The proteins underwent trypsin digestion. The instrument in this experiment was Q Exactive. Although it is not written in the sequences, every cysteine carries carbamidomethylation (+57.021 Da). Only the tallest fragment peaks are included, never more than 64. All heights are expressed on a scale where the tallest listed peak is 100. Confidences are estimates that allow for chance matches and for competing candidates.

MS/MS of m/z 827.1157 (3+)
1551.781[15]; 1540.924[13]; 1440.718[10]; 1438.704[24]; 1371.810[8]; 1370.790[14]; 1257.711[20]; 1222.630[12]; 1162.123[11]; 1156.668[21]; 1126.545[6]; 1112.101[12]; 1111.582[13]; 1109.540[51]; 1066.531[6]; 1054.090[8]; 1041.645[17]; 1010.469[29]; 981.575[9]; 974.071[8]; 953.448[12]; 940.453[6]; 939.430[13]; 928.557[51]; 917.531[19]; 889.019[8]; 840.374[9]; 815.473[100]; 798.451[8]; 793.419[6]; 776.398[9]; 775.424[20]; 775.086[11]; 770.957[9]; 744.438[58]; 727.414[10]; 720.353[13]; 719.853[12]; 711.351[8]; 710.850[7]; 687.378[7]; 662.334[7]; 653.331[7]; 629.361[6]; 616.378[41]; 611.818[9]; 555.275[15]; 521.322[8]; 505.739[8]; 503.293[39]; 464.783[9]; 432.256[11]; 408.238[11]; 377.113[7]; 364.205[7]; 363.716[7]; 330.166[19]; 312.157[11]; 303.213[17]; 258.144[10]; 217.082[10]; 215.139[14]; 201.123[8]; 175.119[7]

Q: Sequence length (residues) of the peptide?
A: 23 residues.

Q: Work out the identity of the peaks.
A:
y2: 303.213
y3: 432.256
y4: 503.293
y5: 616.378
y6: 744.438
y7: 815.473
y7^2+: 408.238
y8: 928.557
y8^2+: 464.783
y9: 1041.645
y9^2+: 521.322
y10: 1156.668
y11: 1257.711
y11^2+: 629.361
y12: 1370.790
y14: 1540.924
y14^2+: 770.957
y16^2+: 889.019
y17^2+: 917.531
y18^2+: 974.071
y19^2+: 1054.090
y21^2+: 1162.123
y21^3+: 775.086
b3: 258.144
b8: 840.374
b9: 939.430
b10: 1010.469
b10^2+: 505.739
b11: 1109.540
b11^2+: 555.275
b12: 1222.630
b12^2+: 611.818
b13^2+: 662.334
b14: 1438.704
b14^2+: 719.853
b15: 1551.781
b15^2+: 776.398
y6-17: 727.414
y6-18^2+: 363.716
y6-17^2+: 364.205
y7-17: 798.451
b13-18^2+: 653.331
b14-18^2+: 710.850
internal-VT: 201.123
internal-LT: 215.139
internal-TD: 217.082
internal-LTD-18: 312.157
internal-LTD: 330.166
internal-TDC: 377.113
b14-18^2+ isotope: 711.351
b14^2+ isotope: 720.353
y21^3+ isotope: 775.424

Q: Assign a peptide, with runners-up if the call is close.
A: GVTDCLGHVAVLTDLLAQLAERK (99%)